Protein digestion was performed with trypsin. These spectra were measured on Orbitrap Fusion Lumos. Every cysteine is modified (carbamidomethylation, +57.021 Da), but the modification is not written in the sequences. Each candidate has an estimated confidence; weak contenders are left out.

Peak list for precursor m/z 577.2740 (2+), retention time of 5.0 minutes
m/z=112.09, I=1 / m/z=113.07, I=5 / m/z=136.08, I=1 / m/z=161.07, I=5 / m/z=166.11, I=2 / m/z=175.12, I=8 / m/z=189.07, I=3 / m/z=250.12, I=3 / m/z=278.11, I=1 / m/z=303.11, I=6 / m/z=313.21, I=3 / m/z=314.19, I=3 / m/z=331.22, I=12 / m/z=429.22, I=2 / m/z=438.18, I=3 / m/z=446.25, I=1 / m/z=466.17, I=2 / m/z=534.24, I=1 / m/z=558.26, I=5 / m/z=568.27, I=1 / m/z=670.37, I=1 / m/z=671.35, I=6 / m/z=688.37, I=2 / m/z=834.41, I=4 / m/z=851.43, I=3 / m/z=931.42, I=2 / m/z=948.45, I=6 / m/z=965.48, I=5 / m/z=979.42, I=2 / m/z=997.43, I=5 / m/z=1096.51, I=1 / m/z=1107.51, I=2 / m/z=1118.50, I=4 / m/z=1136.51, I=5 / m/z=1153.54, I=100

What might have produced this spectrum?
GMNYLEDRR
Assignment confidence: secure, 99%

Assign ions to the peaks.
112.09 (imm R-NH3), 136.08 (imm Y), 161.07 (a2), 175.12 (y1), 189.07 (b2), 303.11 (b3), 313.21 (y2-H2O), 314.19 (y2-NH3), 331.22 (y2), 429.22 (y3-NH3), 446.25 (y3), 558.26 (y4-NH3), 568.27 (prec-H2O(2+)), 671.35 (y5-NH3), 688.37 (y5), 834.41 (y6-NH3), 851.43 (y6), 948.45 (y7-NH3), 965.48 (y7), 979.42 (b8), 1096.51 (y8), 1153.54 (prec)

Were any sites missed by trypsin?
Cleavage was missed after R8, for a total of 1.

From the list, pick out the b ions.
b2, b3 and b8.

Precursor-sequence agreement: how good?
From the calculated m/z, 577.2746, an error of -1.0 ppm follows.

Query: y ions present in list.
y1, y2, y3, y5, y6, y7 and y8.